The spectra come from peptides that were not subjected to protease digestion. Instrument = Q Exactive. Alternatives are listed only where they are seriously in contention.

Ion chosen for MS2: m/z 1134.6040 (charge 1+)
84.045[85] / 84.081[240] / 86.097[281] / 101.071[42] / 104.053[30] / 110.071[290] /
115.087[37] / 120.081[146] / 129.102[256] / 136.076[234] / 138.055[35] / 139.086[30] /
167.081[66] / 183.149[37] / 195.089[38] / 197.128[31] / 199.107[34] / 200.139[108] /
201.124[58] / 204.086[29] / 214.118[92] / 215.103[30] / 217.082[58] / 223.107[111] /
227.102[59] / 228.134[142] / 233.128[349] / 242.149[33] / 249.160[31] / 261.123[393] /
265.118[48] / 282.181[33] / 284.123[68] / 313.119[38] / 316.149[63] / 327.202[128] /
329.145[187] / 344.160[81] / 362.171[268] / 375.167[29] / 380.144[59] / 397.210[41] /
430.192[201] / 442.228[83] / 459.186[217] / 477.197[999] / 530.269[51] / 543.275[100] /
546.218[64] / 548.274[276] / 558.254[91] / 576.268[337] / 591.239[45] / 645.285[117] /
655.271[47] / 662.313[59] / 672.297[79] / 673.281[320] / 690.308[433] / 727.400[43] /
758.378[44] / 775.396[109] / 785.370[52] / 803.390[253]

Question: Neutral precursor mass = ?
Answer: Mass (neutral) 1133.597 Da, computed as (m/z − 1.00728) × 1.

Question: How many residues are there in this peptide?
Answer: The peptide is 10 residues long.

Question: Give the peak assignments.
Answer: 86.097 = immonium L/I; 136.076 = immonium Y; 200.139 = int. NI-CO; 201.124 = int. VT; 214.118 = int. VN; 215.103 = int. DV; 217.082 = int. TD; 228.134 = int. NI; 233.128 = a(2); 261.123 = b(2); 265.118 = int. YT; 316.149 = int. TDV; 327.202 = int. VNI; 329.145 = int. DVN; 362.171 = b(3); 380.144 = int. YTD; 430.192 = int. TDVN; 442.228 = int. DVNI; 477.197 = b(4); 548.274 = a(5); 558.254 = b(5)-H2O; 576.268 = b(5); 662.313 = a(6); 672.297 = b(6)-H2O; 673.281 = b(6)-NH3; 690.308 = b(6); 775.396 = a(7); 803.390 = b(7)

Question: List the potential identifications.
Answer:
1. PYTDVNIVTI | 99%

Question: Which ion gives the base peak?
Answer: Peak m/z 477.197 -> b(4): the first 4 residues (PYTD), charge 1+.

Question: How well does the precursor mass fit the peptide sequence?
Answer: Against the calculated m/z of 1134.6041, the error is -0.1 ppm.

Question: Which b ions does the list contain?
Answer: b2, b3, b4, b5, b6 and b7.

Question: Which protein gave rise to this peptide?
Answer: Isocitrate dehydrogenase [NAD] subunit alpha, mitochondrial (IDH3A, P50213), residues 136 to 145.